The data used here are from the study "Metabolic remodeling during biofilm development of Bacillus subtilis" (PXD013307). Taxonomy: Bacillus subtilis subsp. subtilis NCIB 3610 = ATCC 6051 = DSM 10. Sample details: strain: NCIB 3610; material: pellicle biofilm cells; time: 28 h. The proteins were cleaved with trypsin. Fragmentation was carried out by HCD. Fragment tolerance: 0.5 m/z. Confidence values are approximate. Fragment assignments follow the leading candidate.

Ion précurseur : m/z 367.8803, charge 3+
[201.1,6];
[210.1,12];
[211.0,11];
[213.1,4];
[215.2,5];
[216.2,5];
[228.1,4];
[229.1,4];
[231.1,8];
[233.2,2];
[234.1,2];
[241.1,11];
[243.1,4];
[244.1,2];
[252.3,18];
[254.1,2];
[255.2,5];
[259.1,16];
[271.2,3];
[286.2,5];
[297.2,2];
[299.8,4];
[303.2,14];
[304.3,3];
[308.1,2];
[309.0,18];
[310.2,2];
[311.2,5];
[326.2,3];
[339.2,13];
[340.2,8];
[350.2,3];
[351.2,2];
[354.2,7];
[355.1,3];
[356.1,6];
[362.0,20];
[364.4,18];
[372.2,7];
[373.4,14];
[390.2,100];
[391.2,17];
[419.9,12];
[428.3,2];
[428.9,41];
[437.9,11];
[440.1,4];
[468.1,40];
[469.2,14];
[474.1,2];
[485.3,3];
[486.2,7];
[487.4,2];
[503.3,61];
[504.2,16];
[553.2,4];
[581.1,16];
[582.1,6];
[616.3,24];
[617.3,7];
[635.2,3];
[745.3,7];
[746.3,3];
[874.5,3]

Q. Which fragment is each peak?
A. y2 +KR (303.2); y3 +S (390.2); y4 +L (503.3); y4^2 (252.3); y5 +L (616.3); y5^2 (309.0); y6 +E (745.3); y6^2 (373.4); y7 +E (874.5); y7^2 (437.9); b2 +QV (228.1); y4-H2O (485.3); y6-H2O^2 (364.4); y7-H2O^2 (428.9); b2-H2O (210.1); b3-H2O (339.2); b4-H2O (468.1); prec-H2O^3 (362.0); y3 M+1 (391.2); b4-H2O M+1 (469.2); y4 M+1 (504.2); y5 M+1 (617.3); y6 M+1 (746.3)

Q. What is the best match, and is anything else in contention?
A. QVEELLSKR (0.99)

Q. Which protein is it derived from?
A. Uncharacterized protein YjcH (yjcH, O31630), residues 58 to 66.

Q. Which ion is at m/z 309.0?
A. The ion y5^2 accounts for m/z 309.0: the last 5 residues (LLSKR), charge 2+.

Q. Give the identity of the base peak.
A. At m/z 390.2 the ion is y3, which denotes the last 3 residues (SKR), charge 1+.

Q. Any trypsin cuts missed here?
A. Yes, 1; the enzyme did not cut after K8.